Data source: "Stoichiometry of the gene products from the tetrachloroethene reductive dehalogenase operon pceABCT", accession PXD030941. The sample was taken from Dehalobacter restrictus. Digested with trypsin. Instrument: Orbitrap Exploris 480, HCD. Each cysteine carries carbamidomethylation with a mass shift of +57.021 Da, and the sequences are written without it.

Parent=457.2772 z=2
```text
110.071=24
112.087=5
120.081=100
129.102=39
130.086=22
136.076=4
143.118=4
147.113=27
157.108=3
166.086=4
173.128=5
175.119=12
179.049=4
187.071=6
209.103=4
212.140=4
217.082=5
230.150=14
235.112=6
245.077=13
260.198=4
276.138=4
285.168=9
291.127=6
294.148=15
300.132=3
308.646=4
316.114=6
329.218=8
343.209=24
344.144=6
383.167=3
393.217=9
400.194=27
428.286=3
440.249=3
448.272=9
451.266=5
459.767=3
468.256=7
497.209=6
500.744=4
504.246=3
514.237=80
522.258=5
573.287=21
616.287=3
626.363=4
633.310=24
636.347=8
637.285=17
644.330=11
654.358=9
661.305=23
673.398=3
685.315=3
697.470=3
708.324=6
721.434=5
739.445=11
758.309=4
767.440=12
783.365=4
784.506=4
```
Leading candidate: ESLRPALK
P(correct): 0.98
Next best: n/a
Modifications: none
Molecular formula: C40H72N12O12
Calculated monoisotopic mass: 912.5393 Da
Precursor mass error: +0.6 ppm
Intensity explained: 23%
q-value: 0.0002
Protein's organism: Dehalobacter restrictus
Peptide ends: one end was not made by the enzyme
What each peak is:
112.087 → imm. R-NH3
129.102 → y1-H2O
130.086 → y1-NH3
147.113 → y1
217.082 → b2
260.198 → y2
428.286 → y4
448.272 → p-H2O++
468.256 → b4-H2O
626.363 → a6
636.347 → b6-H2O
654.358 → b6
697.470 → y6
739.445 → a7
767.440 → b7
784.506 → y7